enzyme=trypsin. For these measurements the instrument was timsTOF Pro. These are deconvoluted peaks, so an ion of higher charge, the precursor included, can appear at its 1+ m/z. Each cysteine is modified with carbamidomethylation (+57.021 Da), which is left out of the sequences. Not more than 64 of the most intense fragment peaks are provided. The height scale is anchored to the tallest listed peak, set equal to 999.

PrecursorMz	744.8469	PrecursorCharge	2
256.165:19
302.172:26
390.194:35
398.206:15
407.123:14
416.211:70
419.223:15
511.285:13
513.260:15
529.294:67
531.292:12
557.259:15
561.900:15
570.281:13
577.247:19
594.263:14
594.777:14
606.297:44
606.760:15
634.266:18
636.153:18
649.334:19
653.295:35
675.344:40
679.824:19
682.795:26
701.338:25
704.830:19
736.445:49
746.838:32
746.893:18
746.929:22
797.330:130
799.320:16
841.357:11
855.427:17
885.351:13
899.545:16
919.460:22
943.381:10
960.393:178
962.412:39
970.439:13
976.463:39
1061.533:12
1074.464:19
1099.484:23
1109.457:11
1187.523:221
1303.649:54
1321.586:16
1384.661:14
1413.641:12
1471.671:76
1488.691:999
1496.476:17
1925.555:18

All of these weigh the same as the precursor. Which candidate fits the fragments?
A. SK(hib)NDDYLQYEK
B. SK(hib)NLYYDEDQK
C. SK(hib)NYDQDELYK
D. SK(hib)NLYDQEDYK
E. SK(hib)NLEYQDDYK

B, SK(hib)NLYYDEDQK. Series b and y, matched ions: 5 for A, 13 for B, 6 for C, 8 for D and 7 for E.

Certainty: 0.90
Explained peaks: 390.194: y3, 634.266: y5, 797.330: y6, 960.393: y7, 1187.523: y9, 594.263: y9^2+, 701.338: y10^2+, 302.172: b2, 416.211: b3, 529.294: b4, 855.427: b6, 970.439: b7, 1099.484: b8, 943.381: y7-NH3, 398.206: b3-H2O, 511.285: b4-H2O, 675.344: b5-NH3, 1488.691: prec